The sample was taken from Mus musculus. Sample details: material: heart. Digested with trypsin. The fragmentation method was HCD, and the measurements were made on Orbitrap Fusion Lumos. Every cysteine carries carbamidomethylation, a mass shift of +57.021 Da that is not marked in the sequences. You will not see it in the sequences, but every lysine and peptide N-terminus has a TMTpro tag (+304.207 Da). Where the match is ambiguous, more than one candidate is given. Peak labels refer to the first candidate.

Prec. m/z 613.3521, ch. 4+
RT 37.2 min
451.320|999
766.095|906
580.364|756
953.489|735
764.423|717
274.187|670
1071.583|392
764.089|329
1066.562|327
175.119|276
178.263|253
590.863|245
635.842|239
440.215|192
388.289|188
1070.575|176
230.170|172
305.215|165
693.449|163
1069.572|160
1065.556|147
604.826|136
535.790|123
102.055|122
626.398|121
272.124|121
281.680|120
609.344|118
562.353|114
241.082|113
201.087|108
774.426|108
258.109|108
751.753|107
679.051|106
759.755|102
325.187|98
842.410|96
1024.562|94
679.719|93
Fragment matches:
| m/z | ion |
|---|---|
| 175.119 | y1 +R |
| 626.398 | y5 |
| 635.842 | y10(2+) |
| 590.863 | b6(2+) |
| 679.051 | b13(3+) |
| 102.055 | imm(E) |
| 305.215 | cleaved tag |
Putative peptide: VGASKEEREETPIQLR
Estimated probability: 90%
Formula: C93[13C]14H182N26[15N]4O34
Calculated monoisotopic mass: 2449.3786 Da
Explained intensity: 12%
Cleavages seen: 4 of 15
Neutral mass: 2449.379 Da
Residues whose order the peaks leave open: V1-E6, E7-T11, P12-I13, Q14-L15